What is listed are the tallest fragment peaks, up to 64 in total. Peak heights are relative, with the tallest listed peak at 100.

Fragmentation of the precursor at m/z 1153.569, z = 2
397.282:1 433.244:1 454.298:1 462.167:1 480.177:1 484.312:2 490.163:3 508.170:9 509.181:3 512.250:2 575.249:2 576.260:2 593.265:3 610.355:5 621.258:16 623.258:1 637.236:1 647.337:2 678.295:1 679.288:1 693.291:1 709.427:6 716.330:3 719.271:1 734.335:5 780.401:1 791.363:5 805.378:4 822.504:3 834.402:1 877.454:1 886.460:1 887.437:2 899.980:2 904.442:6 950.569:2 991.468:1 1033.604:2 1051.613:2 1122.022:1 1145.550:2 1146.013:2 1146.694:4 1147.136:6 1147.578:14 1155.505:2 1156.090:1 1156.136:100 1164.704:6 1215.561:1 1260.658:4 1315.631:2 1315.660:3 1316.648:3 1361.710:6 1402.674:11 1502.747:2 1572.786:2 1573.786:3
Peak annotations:
int. ILAV 397.28
a4 480.18
b4-H2O 490.16
b4 508.17
b5 621.26
y6 647.34
b6-H2O 716.33
b6 734.34
b7 805.38
y18^2+ 899.98
b8 904.44
b9 991.47
y11 1147.58
y13 1315.66
y14 1402.67
y16 1572.79
y16 13C 1573.79
Top hit: ENC[Trioxidation]LILAVSPANSDLANSDALK, probability 0.35

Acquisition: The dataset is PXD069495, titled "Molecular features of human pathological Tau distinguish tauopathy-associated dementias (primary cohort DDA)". Sample origin: Homo sapiens. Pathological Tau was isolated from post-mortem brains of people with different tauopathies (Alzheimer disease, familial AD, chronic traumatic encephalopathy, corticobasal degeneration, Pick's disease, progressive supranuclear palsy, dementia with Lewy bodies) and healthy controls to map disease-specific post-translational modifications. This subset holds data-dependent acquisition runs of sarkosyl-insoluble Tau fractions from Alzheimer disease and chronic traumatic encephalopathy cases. Digestion was done with trypsin. Data were collected on timsTOF Pro.